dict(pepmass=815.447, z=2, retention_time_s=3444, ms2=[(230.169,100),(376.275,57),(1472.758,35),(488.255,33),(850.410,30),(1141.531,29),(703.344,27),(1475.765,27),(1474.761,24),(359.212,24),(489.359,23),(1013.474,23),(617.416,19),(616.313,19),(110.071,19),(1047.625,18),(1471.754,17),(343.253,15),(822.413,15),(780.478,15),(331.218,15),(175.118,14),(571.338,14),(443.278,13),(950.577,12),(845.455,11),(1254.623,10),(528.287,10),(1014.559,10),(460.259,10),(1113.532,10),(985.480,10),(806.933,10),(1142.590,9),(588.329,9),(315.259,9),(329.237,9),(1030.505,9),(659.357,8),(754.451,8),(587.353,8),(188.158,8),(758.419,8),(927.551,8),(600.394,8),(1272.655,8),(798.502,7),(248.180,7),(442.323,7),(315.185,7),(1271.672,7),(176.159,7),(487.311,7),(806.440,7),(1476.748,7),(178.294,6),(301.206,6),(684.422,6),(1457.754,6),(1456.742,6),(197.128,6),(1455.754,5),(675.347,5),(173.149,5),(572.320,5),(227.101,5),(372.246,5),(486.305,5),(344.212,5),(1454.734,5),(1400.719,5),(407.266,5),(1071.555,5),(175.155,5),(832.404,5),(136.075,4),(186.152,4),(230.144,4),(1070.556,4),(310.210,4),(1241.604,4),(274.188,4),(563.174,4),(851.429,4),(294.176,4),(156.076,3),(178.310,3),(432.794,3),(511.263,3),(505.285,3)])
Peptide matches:
1. (+229.16)-EEQSFYQLK(+229.16)	0.99
Calculated monoisotopic mass: 1628.8816 Da; Matched intensity: 50%; Backbone bonds with an ion: 8 of 8; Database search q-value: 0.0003; Residues the ladder does not order: none
Assignments:
| m/z | ion |
|---|---|
| 136.075 | imm Y |
| 230.169 | whole tag |
| 331.218 | a1 |
| 359.212 | b1 |
| 376.275 | y1 |
| 460.259 | a2 |
| 488.255 | b2 |
| 489.359 | y2 |
| 600.394 | y3-NH3 |
| 616.313 | b3 |
| 617.416 | y3 |
| 675.347 | a4 |
| 703.344 | b4 |
| 780.478 | y4 |
| 806.440 | precursor-H2O^2 |
| 806.933 | precursor-NH3^2 |
| 822.413 | a5 |
| 832.404 | b5-H2O |
| 850.410 | b5 |
| 927.551 | y5 |
| 985.480 | a6 |
| 1013.474 | b6 |
| 1113.532 | a7 |
| 1141.531 | b7 |
| 1254.623 | b8 |
| 1271.672 | y8 |

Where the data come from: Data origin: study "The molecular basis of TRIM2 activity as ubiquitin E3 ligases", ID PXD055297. Organisms in this study: Homo sapiens and Mus musculus. Digest: trypsin. Fragmentation by HCD.